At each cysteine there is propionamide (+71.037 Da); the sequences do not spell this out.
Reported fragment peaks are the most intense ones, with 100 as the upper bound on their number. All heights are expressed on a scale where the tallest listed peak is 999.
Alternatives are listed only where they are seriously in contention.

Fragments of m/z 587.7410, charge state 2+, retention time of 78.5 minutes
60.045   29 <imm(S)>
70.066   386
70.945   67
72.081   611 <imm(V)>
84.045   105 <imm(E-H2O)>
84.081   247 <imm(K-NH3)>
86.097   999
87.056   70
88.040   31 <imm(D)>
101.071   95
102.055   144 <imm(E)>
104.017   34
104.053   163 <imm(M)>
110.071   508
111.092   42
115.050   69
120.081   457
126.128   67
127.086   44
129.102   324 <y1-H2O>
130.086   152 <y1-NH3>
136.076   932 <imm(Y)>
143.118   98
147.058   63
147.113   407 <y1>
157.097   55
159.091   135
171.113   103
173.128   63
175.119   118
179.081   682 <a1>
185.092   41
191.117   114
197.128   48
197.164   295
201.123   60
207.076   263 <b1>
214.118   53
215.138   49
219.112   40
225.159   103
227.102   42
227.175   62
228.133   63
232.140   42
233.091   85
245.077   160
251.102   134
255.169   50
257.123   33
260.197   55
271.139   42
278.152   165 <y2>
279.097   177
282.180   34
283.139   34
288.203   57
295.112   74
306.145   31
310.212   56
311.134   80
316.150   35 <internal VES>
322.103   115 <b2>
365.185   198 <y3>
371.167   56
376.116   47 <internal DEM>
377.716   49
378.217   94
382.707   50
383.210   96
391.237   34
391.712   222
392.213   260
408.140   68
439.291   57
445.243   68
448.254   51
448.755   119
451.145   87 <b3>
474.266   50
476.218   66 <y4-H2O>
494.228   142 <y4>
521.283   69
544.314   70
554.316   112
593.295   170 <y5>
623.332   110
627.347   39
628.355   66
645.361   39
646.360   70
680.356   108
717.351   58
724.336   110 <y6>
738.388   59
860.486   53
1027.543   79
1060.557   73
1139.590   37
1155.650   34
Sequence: [+43.0058]-YDEMVESMK
How sure: 90%
PTMs: carbamylation on the N-terminus; Theoretical neutral mass: 1173.4682 Da; Precursor error: -0.7 ppm; Backbone bonds with an ion: 8 of 8; Observed mass: 1173.467 Da

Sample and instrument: This sample is of Homo sapiens origin. Sample details: strain: SH-SY5Y; material: cell lysate tryptic digest (pooled, untreated cells); treatment: none (unconverted control digest); dose: none. Protease used: trypsin. The experiment used Q Exactive as its mass spectrometer.